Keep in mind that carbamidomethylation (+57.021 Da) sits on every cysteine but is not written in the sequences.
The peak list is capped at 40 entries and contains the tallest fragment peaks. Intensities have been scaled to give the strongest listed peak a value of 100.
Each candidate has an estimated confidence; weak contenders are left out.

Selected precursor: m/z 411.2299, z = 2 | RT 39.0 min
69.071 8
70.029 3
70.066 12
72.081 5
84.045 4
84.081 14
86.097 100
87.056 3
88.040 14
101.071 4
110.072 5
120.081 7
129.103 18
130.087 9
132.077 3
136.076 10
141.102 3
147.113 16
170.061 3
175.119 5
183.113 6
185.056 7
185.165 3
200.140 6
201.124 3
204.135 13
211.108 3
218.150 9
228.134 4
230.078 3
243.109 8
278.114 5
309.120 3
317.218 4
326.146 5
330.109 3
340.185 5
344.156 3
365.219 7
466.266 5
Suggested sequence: INQTFAK
Estimated probability: 99%
PTMs: none; Elemental formula: C37H60N10O11; Calculated monoisotopic mass: 820.4443 Da; Intensity explained: 64%; Backbone bonds with an ion: 5 of 6; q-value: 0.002; Measured neutral mass: 820.445 Da; Residues the ladder does not order: I1-N2
Fragment ions:
84.045 → imm. Q-NH3
84.081 → imm. K-NH3
86.097 → imm. L/I
87.056 → imm. N
101.071 → imm. Q
120.081 → imm. F
129.103 → y1-H2O
130.087 → y1-NH3
147.113 → y1
200.140 → a2
201.124 → y2-NH3
211.108 → b2-NH3
218.150 → y2
228.134 → b2
243.109 → internal NQ
326.146 → internal NQT-H2O
344.156 → internal NQT
365.219 → y3
466.266 → y4

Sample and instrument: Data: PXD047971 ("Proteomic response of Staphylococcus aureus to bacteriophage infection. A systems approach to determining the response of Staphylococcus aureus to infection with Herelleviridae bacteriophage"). The sample is from Staphylococcus aureus. Recorded for this sample: strain: SA191REV (sequence type 239); material: cells; medium: LB. Proteolysis was carried out with trypsin. Instrument = Q Exactive HF.